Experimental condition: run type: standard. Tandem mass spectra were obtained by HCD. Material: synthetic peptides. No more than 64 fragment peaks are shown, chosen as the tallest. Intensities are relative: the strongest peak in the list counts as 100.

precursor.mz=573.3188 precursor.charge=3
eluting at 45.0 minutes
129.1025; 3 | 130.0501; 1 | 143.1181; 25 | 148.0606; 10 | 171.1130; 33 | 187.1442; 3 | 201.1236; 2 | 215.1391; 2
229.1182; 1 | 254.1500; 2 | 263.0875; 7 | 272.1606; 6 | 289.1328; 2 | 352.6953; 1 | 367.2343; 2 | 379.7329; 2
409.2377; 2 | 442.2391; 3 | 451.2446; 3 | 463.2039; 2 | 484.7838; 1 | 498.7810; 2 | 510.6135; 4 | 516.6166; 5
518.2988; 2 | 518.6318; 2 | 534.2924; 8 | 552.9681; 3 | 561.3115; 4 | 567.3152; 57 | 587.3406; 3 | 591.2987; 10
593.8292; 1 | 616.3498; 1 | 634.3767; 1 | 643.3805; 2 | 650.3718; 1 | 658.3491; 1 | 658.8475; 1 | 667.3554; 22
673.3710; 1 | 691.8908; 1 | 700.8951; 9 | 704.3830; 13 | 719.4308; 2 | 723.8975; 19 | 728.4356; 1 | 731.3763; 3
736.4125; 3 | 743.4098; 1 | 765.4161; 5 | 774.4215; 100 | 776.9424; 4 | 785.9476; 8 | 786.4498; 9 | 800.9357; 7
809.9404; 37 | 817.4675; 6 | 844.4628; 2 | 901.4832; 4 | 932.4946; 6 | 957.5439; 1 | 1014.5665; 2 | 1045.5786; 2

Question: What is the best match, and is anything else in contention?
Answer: VATLC[Carbamidomethyl]KLDILKSLDE (99%)

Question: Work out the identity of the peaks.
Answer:
- 130.0501: y1-H2O
- 143.1181: a2
- 148.0606: y1
- 171.1130: b2
- 187.1442: TL-CO internal
- 201.1236: SL internal
- 215.1391: TL internal
- 229.1182: LD internal
- 254.1500: b3-H2O
- 263.0875: y2
- 272.1606: b3
- 289.1328: C[Carbamidomethyl]K internal
- 352.6953: y6^2+
- 367.2343: b4-H2O
- 409.2377: y7^2+
- 442.2391: b8-H2O^2+
- 451.2446: b8^2+
- 463.2039: y4
- 498.7810: b9-H2O^2+
- 516.6166: y13^3+
- 567.3152: precursor-H2O^3+
- 587.3406: y10^2+
- 591.2987: y5
- 658.3491: y11-H2O^2+
- 658.8475: y11-NH3^2+
- 667.3554: y11^2+
- 673.3710: b6
- 704.3830: y6
- 719.4308: b13-H2O^2+
- 723.8975: y12^2+
- 728.4356: b13^2+
- 765.4161: y13-H2O^2+
- 774.4215: y13^2+
- 776.9424: b14-H2O^2+
- 785.9476: b14^2+
- 786.4498: b7
- 800.9357: y14-H2O^2+
- 809.9404: y14^2+
- 817.4675: y7
- 901.4832: b8
- 932.4946: y8
- 1014.5665: b9
- 1045.5786: y9